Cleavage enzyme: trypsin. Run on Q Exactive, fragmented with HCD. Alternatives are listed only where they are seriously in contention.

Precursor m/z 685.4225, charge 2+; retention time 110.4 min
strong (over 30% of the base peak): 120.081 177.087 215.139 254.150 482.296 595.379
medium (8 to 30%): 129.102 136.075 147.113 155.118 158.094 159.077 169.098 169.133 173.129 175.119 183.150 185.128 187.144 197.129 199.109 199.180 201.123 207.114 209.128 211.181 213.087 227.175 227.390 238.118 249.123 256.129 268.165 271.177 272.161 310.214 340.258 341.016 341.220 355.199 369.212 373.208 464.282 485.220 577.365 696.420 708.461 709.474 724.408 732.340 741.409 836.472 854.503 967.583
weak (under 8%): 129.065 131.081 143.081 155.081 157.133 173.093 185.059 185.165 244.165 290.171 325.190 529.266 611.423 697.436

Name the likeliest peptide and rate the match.
ASITPGTILIILTG [99%]

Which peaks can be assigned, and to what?
177.087 [y2] | 482.296 [int PGTIL] | 254.150 [b3-H2O] | 595.379 [int PGTILI] | 159.077 [b2] | 373.208 [b4] | 272.161 [b3] | 854.503 [b9] | 967.583 [b10] | 238.118 [int TPG-H2O] | 355.199 [b4-H2O] | 741.409 [b8] | 369.212 [int ITPG] | 340.258 [int ILI] | 256.129 [int TPG] | 244.165 [a3] | 131.081 [a2] | 290.171 [y3]

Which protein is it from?
Large ribosomal subunit protein eL6 (RPL6, Q02878), residues 142 to 155.

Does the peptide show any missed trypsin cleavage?
The peptide contains none.

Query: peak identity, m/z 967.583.
The annotation at m/z 967.583 is b10, which stands for the first 10 residues (ASITPGTILI), charge 1+.